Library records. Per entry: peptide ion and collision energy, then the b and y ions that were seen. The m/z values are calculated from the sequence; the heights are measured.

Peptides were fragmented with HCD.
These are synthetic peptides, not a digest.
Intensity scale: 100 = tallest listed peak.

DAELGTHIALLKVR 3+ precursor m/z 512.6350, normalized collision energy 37
mass 1107.700 | rel_int 4 | label y10
mass 949.631 | rel_int 11 | label y8
mass 812.572 | rel_int 55 | label y7
mass 724.326 | rel_int 1 | label b7
mass 710.935 | rel_int 2 | label y13^2
mass 699.488 | rel_int 100 | label y6
mass 675.417 | rel_int 18 | label y12^2
mass 628.450 | rel_int 27 | label y5
mass 610.896 | rel_int 37 | label y11^2
mass 554.353 | rel_int 37 | label y10^2
mass 525.843 | rel_int 8 | label y9^2
mass 515.366 | rel_int 21 | label y4
mass 475.319 | rel_int 39 | label y8^2
mass 406.789 | rel_int 3 | label y7^2
mass 402.282 | rel_int 19 | label y3
mass 350.247 | rel_int 1 | label y6^2
mass 316.114 | rel_int 26 | label b3
mass 314.729 | rel_int 1 | label y5^2
mass 274.187 | rel_int 8 | label y2
mass 187.071 | rel_int 56 | label b2
mass 175.119 | rel_int 20 | label y1

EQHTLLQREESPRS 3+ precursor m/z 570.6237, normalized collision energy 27
mass 726.881 | rel_int 100 | label y12^2
mass 722.383 | rel_int 1 | label b6
mass 658.352 | rel_int 88 | label y11^2
mass 632.818 | rel_int 1 | label b10^2
mass 609.299 | rel_int 1 | label b5
mass 607.828 | rel_int 33 | label y10^2
mass 575.278 | rel_int 4 | label y5
mass 551.286 | rel_int 28 | label y9^2
mass 496.215 | rel_int 4 | label b4
mass 494.744 | rel_int 10 | label y8^2
mass 446.236 | rel_int 6 | label y4
mass 430.715 | rel_int 5 | label y7^2
mass 395.167 | rel_int 15 | label b3
mass 359.204 | rel_int 1 | label y3
mass 258.108 | rel_int 12 | label b2

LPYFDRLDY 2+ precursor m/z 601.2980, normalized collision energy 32
mass 1088.505 | rel_int 37 | label y8
mass 1020.515 | rel_int 2 | label b8
mass 991.452 | rel_int 100 | label y7
mass 828.389 | rel_int 96 | label y6
mass 792.404 | rel_int 3 | label b6
mass 681.320 | rel_int 20 | label y5
mass 566.293 | rel_int 10 | label y4
mass 544.756 | rel_int 80 | label y8^2
mass 510.761 | rel_int 2 | label b8^2
mass 496.230 | rel_int 2 | label y7^2
mass 396.706 | rel_int 2 | label b6^2
mass 374.207 | rel_int 3 | label b3
mass 297.108 | rel_int 3 | label y2
mass 211.144 | rel_int 13 | label b2
mass 182.081 | rel_int 5 | label y1

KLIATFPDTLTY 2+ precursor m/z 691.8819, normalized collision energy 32
mass 1201.683 | rel_int 5 | label b11
mass 1100.635 | rel_int 26 | label b10
mass 987.551 | rel_int 46 | label b9
mass 886.503 | rel_int 19 | label b8
mass 856.409 | rel_int 5 | label y7
mass 771.476 | rel_int 1 | label b7
mass 709.340 | rel_int 10 | label y6
mass 674.424 | rel_int 54 | label b6
mass 601.345 | rel_int 6 | label b11^2
mass 527.355 | rel_int 19 | label b5
mass 494.279 | rel_int 12 | label b9^2
mass 426.307 | rel_int 14 | label b4
mass 355.270 | rel_int 15 | label b3
mass 283.129 | rel_int 100 | label y2
mass 242.186 | rel_int 6 | label b2
mass 182.081 | rel_int 66 | label y1

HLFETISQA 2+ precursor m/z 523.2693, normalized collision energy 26
mass 828.425 | rel_int 40 | label b7
mass 741.393 | rel_int 94 | label b6
mass 628.309 | rel_int 100 | label b5
mass 527.261 | rel_int 22 | label b4
mass 414.716 | rel_int 16 | label b7^2
mass 398.219 | rel_int 15 | label b3
mass 371.200 | rel_int 17 | label b6^2
mass 305.146 | rel_int 39 | label y3
mass 251.150 | rel_int 32 | label b2
mass 218.114 | rel_int 33 | label y2

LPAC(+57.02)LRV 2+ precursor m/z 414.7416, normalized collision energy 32
mass 715.392 | rel_int 57 | label y6
mass 618.339 | rel_int 100 | label y5
mass 547.302 | rel_int 44 | label y4
mass 387.271 | rel_int 7 | label y3
mass 358.200 | rel_int 96 | label y6^2
mass 282.181 | rel_int 1 | label b3
mass 274.187 | rel_int 3 | label y2
mass 274.155 | rel_int 1 | label y4^2
mass 211.144 | rel_int 7 | label b2
mass 118.086 | rel_int 4 | label y1

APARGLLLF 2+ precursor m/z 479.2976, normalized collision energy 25
mass 886.551 | rel_int 3 | label y8
mass 792.509 | rel_int 73 | label b8
mass 789.498 | rel_int 6 | label y7
mass 679.425 | rel_int 100 | label b7
mass 566.341 | rel_int 11 | label b6
mass 443.779 | rel_int 14 | label y8^2
mass 396.758 | rel_int 27 | label b8^2
mass 396.235 | rel_int 2 | label b4
mass 392.254 | rel_int 1 | label y3
mass 340.216 | rel_int 16 | label b7^2
mass 279.170 | rel_int 39 | label y2
mass 169.097 | rel_int 2 | label b2
mass 166.086 | rel_int 53 | label y1

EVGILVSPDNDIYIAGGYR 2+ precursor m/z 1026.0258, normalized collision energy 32
mass 1652.828 | rel_int 13 | label y15
mass 1539.744 | rel_int 28 | label y14
mass 1440.675 | rel_int 99 | label y13
mass 1353.643 | rel_int 100 | label y12
mass 1256.591 | rel_int 11 | label y11
mass 1141.564 | rel_int 28 | label y10
mass 1027.521 | rel_int 8 | label y9
mass 912.494 | rel_int 32 | label y8
mass 799.410 | rel_int 30 | label y7
mass 720.841 | rel_int 11 | label y13^2
mass 698.408 | rel_int 6 | label b7
mass 677.325 | rel_int 15 | label y12^2
mass 636.346 | rel_int 16 | label y6
mass 611.376 | rel_int 14 | label b6
mass 523.262 | rel_int 37 | label y5
mass 512.308 | rel_int 47 | label b5
mass 452.225 | rel_int 24 | label y4
mass 399.224 | rel_int 71 | label b4
mass 395.204 | rel_int 4 | label y3
mass 338.182 | rel_int 1 | label y2
mass 286.140 | rel_int 69 | label b3
mass 229.118 | rel_int 19 | label b2
mass 175.119 | rel_int 8 | label y1

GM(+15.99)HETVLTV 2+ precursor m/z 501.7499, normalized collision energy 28
mass 885.413 | rel_int 18 | label b8
mass 784.366 | rel_int 67 | label b7
mass 671.282 | rel_int 56 | label b6
mass 572.213 | rel_int 16 | label b5
mass 471.166 | rel_int 11 | label b4
mass 443.210 | rel_int 14 | label b8^2
mass 392.687 | rel_int 5 | label b7^2
mass 342.123 | rel_int 4 | label b3
mass 336.145 | rel_int 2 | label b6^2
mass 332.218 | rel_int 4 | label y3
mass 219.134 | rel_int 100 | label y2
mass 205.064 | rel_int 2 | label b2
mass 118.086 | rel_int 29 | label y1
mass 110.071 | rel_int 1 | label H immonium

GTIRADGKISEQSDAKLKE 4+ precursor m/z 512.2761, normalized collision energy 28
mass 799.442 | rel_int 18 | label b8
mass 790.430 | rel_int 9 | label y7
mass 729.863 | rel_int 45 | label b14^2
mass 703.398 | rel_int 18 | label y6
mass 671.347 | rel_int 18 | label b7
mass 633.681 | rel_int 27 | label b18^3
mass 630.009 | rel_int 9 | label y17^3
mass 624.328 | rel_int 45 | label y11^2
mass 614.326 | rel_int 91 | label b6
mass 588.372 | rel_int 18 | label y5
mass 567.786 | rel_int 64 | label y10^2
mass 564.804 | rel_int 18 | label b11^2
mass 517.334 | rel_int 9 | label y4
mass 478.260 | rel_int 100 | label y13^3
mass 459.748 | rel_int 9 | label y8^2
mass 456.767 | rel_int 27 | label b9^2
mass 400.225 | rel_int 9 | label b8^2
mass 389.239 | rel_int 18 | label y3
mass 294.689 | rel_int 82 | label y5^2
mass 276.155 | rel_int 18 | label y2
mass 159.076 | rel_int 36 | label b2
mass 148.060 | rel_int 91 | label y1

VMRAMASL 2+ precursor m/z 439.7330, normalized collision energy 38
mass 779.390 | rel_int 20 | label y7
mass 747.364 | rel_int 16 | label b7
mass 660.332 | rel_int 42 | label b6
mass 648.350 | rel_int 11 | label y6
mass 589.295 | rel_int 58 | label b5
mass 458.254 | rel_int 30 | label b4
mass 387.217 | rel_int 40 | label b3
mass 231.116 | rel_int 8 | label b2
mass 219.134 | rel_int 57 | label y2
mass 132.102 | rel_int 100 | label y1

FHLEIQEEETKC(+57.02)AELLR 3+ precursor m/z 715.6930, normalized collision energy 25
mass 1256.579 | rel_int 2 | label b10
mass 1155.532 | rel_int 3 | label b9
mass 1119.583 | rel_int 1 | label y9
mass 1026.489 | rel_int 2 | label b8
mass 999.502 | rel_int 2 | label y16^2
mass 990.540 | rel_int 3 | label y8
mass 930.972 | rel_int 100 | label y15^2
mass 897.446 | rel_int 3 | label b7
mass 889.492 | rel_int 2 | label y7
mass 874.430 | rel_int 31 | label y14^2
mass 872.896 | rel_int 1 | label b14^2
mass 809.909 | rel_int 13 | label y13^2
mass 768.404 | rel_int 2 | label b6
mass 761.397 | rel_int 10 | label y6
mass 753.367 | rel_int 7 | label y12^2
mass 689.338 | rel_int 2 | label y11^2
mass 640.345 | rel_int 4 | label b5
mass 624.816 | rel_int 4 | label y10^2
mass 601.367 | rel_int 3 | label y5
mass 560.295 | rel_int 2 | label y9^2
mass 530.330 | rel_int 1 | label y4
mass 527.261 | rel_int 4 | label b4
mass 495.774 | rel_int 6 | label y8^2
mass 445.250 | rel_int 2 | label y7^2
mass 401.287 | rel_int 2 | label y3
mass 398.219 | rel_int 12 | label b3
mass 381.202 | rel_int 1 | label y6^2
mass 285.135 | rel_int 45 | label b2
mass 175.119 | rel_int 2 | label y1

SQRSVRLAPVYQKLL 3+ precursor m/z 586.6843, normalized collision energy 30
mass 813.976 | rel_int 3 | label b14^2
mass 757.434 | rel_int 79 | label b13^2
mass 693.386 | rel_int 100 | label b12^2
mass 629.357 | rel_int 52 | label b11^2
mass 547.825 | rel_int 35 | label b10^2
mass 498.291 | rel_int 1 | label b9^2
mass 449.764 | rel_int 4 | label b8^2
mass 373.281 | rel_int 6 | label y3
mass 357.704 | rel_int 2 | label b6^2
mass 245.186 | rel_int 18 | label y2
mass 132.102 | rel_int 5 | label y1

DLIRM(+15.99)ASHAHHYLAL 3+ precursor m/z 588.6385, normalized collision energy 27
mass 1148.563 | rel_int 3 | label b10
mass 1011.504 | rel_int 2 | label b9
mass 940.467 | rel_int 2 | label b8
mass 824.441 | rel_int 3 | label y7
mass 816.907 | rel_int 33 | label b14^2
mass 803.408 | rel_int 4 | label b7
mass 781.388 | rel_int 52 | label b13^2
mass 768.399 | rel_int 2 | label y13^2
mass 753.404 | rel_int 2 | label y6
mass 724.846 | rel_int 67 | label b12^2
mass 711.857 | rel_int 2 | label y12^2
mass 643.315 | rel_int 100 | label b11^2
mass 616.345 | rel_int 2 | label y5
mass 574.785 | rel_int 25 | label b10^2
mass 506.256 | rel_int 7 | label b9^2
mass 481.254 | rel_int 1 | label y8^2
mass 479.286 | rel_int 2 | label y4
mass 470.737 | rel_int 8 | label b8^2
mass 316.223 | rel_int 4 | label y3
mass 229.118 | rel_int 2 | label b2
mass 203.139 | rel_int 42 | label y2
mass 132.102 | rel_int 30 | label y1